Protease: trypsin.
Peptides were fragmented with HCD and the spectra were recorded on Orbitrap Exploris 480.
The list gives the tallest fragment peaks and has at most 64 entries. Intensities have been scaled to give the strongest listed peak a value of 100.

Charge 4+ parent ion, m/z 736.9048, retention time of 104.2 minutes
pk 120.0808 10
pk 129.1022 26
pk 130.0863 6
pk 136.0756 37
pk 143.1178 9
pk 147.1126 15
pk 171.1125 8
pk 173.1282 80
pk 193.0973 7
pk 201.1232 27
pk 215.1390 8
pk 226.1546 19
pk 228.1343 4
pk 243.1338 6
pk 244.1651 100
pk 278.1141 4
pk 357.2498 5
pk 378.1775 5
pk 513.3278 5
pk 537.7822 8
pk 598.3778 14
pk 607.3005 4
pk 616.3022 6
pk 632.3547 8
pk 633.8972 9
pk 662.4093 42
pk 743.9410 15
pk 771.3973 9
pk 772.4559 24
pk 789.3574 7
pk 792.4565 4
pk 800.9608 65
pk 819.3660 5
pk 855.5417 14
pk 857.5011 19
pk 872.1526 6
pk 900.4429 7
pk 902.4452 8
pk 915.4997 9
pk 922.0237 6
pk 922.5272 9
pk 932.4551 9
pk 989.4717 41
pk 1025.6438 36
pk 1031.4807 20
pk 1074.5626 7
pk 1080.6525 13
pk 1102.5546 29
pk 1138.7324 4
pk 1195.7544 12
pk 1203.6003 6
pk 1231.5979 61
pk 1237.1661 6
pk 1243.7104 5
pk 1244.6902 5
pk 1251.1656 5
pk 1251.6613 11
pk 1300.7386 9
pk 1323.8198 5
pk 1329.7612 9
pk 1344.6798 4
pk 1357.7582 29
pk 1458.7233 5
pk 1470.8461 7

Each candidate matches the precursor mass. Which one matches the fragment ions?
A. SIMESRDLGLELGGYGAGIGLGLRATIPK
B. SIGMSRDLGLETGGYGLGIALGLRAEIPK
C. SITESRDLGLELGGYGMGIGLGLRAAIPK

Option: A; peptide: SIMESRDLGLELGGYGAGIGLGLRATIPK. Looking at matched b and y ions, we get 27 for A, 5 for B and 6 for C.

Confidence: 99%
Peak assignments:
y1-H2O	129.1022
y1-NH3	130.0863
immonium Y	136.0756
int(LG-CO)	143.1178
y1	147.1126
int(LG)	171.1125
a2	173.1282
b2	201.1232
int(TI)	215.1390
y2-H2O	226.1546
int(LGG)	228.1343
int(LE)	243.1338
y2	244.1651
int(GGY)	278.1141
y3	357.2498
y10++	513.3278
y12++	598.3778
b11-H2O++	607.3005
b11++	616.3022
y13++	633.8972
y14++	662.4093
y15++	743.9410
y16++	772.4559
y17++	800.9608
b7	819.3660
y8	855.5417
y18++	857.5011
y27+++	915.4997
y19++	922.0237
y19++ isotope	922.5272
b8	932.4551
b9	989.4717
y10	1025.6438
a10	1074.5626
b10	1102.5546
y11	1138.7324
y12	1195.7544
a11	1203.6003
b11	1231.5979
y14	1323.8198
b12	1344.6798
b14	1458.7233